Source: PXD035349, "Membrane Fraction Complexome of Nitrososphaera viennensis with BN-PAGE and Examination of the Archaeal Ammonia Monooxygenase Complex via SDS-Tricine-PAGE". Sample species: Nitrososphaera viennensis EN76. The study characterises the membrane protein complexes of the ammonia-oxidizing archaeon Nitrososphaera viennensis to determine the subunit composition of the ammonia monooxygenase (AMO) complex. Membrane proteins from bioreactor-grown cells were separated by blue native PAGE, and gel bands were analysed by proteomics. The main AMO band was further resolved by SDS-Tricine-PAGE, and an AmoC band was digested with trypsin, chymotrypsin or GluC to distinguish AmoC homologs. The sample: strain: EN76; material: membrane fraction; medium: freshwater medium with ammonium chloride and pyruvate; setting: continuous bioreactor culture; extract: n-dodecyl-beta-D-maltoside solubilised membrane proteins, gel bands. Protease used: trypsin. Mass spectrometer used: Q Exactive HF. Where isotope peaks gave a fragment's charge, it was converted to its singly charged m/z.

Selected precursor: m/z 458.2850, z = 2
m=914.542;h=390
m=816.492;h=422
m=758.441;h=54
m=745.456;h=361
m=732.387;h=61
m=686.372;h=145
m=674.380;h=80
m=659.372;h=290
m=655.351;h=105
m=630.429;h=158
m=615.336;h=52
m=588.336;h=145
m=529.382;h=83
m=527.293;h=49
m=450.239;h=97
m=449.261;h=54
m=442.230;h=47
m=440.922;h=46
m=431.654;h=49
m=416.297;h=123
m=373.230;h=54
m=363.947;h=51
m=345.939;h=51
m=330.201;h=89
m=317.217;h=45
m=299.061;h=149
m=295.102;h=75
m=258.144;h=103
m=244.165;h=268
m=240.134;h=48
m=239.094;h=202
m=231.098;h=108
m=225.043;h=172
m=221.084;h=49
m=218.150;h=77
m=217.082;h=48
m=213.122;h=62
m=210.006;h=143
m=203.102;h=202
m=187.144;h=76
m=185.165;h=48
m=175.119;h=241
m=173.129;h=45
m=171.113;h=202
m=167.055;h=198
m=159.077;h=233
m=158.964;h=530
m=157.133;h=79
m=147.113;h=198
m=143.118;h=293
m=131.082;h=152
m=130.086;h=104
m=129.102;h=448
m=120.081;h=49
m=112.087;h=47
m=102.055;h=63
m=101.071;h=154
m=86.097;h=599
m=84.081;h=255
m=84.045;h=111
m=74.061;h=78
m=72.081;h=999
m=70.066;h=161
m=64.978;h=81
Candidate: VADTLIKR
Conf.: firm, 99%
Also possible: none
Theoretical neutral mass: 914.5549 Da | Bonds covered: 6 of 7 | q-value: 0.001 | Source protein: Lysine--tRNA ligase (lysS, A0A060HGF0) | Location: 24-31 | Measured neutral mass: 914.555 Da | Order taken from the database: I6-K7
Peak labels: 72.081 immonium V; 74.061 immonium T; 84.081 immonium K-NH3; 86.097 immonium L/I; 112.087 immonium R-NH3; 143.118 a2; 171.113 b2; 175.119 y1; 258.144 a3; 373.230 y6++; 416.297 y3; 529.382 y4; 630.429 y5; 745.456 y6; 816.492 y7